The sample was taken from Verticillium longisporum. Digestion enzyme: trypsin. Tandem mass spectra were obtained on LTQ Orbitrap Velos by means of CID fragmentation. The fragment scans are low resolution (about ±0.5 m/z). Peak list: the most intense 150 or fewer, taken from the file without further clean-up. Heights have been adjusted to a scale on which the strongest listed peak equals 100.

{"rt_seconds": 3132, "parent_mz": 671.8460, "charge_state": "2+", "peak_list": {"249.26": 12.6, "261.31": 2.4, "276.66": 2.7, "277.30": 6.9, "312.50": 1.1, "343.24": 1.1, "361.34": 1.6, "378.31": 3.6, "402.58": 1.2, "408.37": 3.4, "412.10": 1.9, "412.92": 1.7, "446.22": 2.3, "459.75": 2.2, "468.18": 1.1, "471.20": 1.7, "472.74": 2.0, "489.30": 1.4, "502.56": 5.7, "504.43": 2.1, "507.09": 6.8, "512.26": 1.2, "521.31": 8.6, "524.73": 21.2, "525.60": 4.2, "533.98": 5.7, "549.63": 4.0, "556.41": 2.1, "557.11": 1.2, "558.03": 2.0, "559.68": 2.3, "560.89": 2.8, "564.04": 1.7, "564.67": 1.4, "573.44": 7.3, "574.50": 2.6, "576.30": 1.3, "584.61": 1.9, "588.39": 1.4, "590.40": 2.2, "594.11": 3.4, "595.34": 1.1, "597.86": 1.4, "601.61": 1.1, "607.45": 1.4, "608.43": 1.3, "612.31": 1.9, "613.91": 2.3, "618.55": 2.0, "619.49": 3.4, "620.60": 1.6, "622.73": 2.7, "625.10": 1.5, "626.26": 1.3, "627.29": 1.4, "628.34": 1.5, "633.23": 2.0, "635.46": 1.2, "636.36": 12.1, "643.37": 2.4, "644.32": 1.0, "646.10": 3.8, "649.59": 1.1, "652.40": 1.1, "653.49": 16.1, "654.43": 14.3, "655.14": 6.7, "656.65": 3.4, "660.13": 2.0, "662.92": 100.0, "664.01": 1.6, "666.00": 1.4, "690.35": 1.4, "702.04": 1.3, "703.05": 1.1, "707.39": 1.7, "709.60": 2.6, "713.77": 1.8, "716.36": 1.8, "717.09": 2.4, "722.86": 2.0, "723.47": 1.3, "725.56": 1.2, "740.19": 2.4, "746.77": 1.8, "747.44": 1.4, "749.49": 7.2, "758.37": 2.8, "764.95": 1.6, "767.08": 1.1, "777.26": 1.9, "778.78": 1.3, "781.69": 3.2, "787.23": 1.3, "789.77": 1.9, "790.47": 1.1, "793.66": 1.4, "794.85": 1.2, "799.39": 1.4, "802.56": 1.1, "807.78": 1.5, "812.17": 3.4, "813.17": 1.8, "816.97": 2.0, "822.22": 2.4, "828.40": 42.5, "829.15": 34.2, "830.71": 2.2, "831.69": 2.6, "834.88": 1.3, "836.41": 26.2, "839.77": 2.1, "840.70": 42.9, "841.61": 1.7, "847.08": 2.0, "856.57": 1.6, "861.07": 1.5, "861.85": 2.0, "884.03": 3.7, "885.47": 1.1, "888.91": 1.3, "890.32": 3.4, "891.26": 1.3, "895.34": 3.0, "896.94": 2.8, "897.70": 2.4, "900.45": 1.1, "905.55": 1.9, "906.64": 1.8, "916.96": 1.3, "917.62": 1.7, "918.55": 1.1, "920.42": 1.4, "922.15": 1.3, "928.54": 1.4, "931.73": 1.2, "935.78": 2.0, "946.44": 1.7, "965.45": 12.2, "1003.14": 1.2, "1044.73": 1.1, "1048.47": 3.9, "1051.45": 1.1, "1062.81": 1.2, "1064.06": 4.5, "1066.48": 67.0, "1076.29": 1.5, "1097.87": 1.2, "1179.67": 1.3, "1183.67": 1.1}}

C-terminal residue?
Lysine (K)

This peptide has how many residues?
Number of residues: 12.

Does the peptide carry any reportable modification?
Negative.

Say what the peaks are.
521.31 = y5 | 636.36 = y6 +D | 749.49 = y7 +L | 836.41 = y8 +S | 965.45 = y9 +E | 1066.48 = y10 +T | 378.31 = b3 +YLT | 1048.47 = y10-18 | 524.73 = y10-18^2 | 249.26 = a2 | 662.92 = parent-18^2

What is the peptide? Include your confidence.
{"YLTESLDLFGGK": "99%"}